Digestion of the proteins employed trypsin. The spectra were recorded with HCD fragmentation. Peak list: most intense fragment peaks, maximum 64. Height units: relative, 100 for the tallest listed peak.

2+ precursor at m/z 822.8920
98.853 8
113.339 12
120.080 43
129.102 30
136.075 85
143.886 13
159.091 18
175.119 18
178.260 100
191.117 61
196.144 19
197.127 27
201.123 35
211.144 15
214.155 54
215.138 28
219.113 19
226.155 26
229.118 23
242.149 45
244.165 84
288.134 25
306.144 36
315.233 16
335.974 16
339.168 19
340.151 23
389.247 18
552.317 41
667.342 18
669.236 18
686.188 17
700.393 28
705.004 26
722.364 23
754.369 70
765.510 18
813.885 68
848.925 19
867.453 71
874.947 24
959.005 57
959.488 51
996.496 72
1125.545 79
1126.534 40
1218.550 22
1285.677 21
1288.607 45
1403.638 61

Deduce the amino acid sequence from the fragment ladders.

Precursor at m/z 822.8920 and 2+, hence neutral mass 1643.769 Da.

y ladder, read from the C-terminal end, beginning with water plus a proton (19.018):
y1 175.119: +156.101 = R
y3 389.247: +214.128 = a gap consistent with L/I + T
y4 552.317: +163.070 = Y
y5 667.342: +115.025 = D
y6 754.369: +87.027 = S
y7 867.453: +113.084 = L/I
y8 996.496: +129.043 = E
y9 1125.545: +129.049 = E
y10 1288.607: +163.062 = Y
y11 1403.638: +115.031 = D
Taking the last y ion from MH+ leaves 241.14 = a gap consistent with L/I + Q

That gives (241.14 Da)DYEELSDY(214.128 Da)R; these steps do not settle the rest. Mass does not tell L from I, so L stands for either.

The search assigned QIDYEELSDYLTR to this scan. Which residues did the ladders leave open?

The gap of 241.14 is QI, calculated 241.143.
The gap of 214.128 is LT, calculated 214.132.
The whole peptide comes to 1643.768 Da, against 1643.769 measured.

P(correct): 99%
What each peak is: 136.075 = Y immonium, 175.119 = y1, 197.127 = int LT-H2O, 201.123 = int LS, 214.155 = a2, 215.138 = int LT, 229.118 = int ID, 242.149 = b2, 339.168 = b3-H2O, 340.151 = b3-NH3, 389.247 = y3, 552.317 = y4, 667.342 = y5, 754.369 = y6, 813.885 = prec-H2O^2+, 867.453 = y7, 996.496 = y8, 1125.545 = y9, 1288.607 = y10, 1403.638 = y11